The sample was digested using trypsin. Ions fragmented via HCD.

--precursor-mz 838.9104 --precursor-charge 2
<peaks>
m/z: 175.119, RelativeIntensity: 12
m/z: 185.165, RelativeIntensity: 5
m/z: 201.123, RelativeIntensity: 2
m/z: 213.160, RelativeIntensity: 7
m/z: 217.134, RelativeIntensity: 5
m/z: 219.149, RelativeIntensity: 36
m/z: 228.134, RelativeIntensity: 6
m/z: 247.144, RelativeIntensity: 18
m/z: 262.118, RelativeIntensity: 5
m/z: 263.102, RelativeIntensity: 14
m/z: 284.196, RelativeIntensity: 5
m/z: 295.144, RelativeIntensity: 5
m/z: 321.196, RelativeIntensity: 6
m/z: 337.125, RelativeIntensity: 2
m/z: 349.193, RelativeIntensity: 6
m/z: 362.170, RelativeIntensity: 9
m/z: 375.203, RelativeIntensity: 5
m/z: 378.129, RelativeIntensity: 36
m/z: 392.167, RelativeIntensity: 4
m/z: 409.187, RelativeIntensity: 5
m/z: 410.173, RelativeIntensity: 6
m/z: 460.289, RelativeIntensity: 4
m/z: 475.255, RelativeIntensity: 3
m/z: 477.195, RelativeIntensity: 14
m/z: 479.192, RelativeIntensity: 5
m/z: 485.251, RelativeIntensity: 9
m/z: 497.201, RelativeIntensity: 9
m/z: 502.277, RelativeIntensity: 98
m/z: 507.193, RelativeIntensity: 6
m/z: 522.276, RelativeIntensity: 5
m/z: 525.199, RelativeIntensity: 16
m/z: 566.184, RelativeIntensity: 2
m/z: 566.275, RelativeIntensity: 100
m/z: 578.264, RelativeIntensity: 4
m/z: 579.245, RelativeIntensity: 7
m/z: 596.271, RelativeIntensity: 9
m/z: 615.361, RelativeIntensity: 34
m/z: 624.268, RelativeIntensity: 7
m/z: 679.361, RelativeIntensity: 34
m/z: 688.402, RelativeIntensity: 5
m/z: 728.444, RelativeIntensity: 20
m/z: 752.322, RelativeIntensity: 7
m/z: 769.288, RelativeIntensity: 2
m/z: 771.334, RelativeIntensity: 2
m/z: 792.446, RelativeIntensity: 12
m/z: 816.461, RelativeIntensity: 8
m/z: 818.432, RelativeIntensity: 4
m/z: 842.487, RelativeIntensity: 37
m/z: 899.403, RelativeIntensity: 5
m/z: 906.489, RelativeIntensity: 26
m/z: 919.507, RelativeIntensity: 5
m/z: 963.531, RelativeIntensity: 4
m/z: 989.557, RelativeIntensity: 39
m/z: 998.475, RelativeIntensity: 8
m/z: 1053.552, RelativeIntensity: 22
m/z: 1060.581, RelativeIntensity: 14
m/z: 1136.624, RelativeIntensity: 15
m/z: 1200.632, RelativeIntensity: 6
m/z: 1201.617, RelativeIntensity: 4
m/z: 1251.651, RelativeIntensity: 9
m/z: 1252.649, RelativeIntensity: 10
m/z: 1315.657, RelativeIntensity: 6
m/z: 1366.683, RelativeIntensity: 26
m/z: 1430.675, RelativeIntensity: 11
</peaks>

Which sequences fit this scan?
VFDDFFNLLPFM(+15.99)R (prob. 99%)

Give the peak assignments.
175.119: y1, 219.149: a2, 247.144: b2, 362.170: b3, 375.203: int(FNL), 378.129: int(FDD), 409.187: int(FFN), 410.173: int(DFF), 477.195: b4, 502.277: y4-CH4SO, 525.199: int(FDDF), 566.275: y4, 596.271: a5, 615.361: y5-CH4SO, 624.268: b5, 679.361: y5, 728.444: y6-CH4SO, 771.334: b6, 792.446: y6, 842.487: y7-CH4SO, 906.489: y7, 989.557: y8-CH4SO, 1053.552: y8, 1136.624: y9-CH4SO, 1200.632: y9, 1251.651: y10-CH4SO, 1252.649: y10-CH4SO 13C, 1315.657: y10, 1366.683: y11-CH4SO, 1430.675: y11
Probably mixed in: VLALDPPIMLM(+15.99)DEPFGALDALTR/3 at m/z 838.77, with 213.160: b2, 284.196: b3, 460.289: y4, 688.402: y6, 816.461: y8, 963.531: y9, 1060.581: y10